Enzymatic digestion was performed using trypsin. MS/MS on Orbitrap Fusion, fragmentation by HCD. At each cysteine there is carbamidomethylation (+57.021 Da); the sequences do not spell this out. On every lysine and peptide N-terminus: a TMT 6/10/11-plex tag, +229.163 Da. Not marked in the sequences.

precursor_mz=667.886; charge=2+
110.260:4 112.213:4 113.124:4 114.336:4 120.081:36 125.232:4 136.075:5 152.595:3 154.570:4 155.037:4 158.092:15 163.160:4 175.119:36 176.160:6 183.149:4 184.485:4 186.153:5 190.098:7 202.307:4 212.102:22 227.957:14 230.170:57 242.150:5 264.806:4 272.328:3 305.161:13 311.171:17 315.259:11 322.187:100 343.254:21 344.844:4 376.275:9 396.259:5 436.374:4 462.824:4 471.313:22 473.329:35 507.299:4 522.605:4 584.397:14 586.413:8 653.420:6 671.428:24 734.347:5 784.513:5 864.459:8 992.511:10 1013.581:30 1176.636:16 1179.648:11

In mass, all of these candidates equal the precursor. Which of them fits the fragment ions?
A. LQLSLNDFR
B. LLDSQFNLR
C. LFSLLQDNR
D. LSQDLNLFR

A, peptide LQLSLNDFR. Matched b and y fragment ions: 10 for A, 3 for B, 3 for C and 5 for D.

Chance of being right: 99%
Ions assigned:
ion	m/z
imm F	120.081
y1-NH3	158.092
y1	175.119
tag ion	230.170
internal QL	242.150
y2-NH3	305.161
a1	315.259
y2	322.187
b1	343.254
b2	471.313
b3	584.397
b4-H2O	653.420
b4	671.428
y6-NH3	734.347
b5	784.513
y7	864.459
y8	992.511
b7	1013.581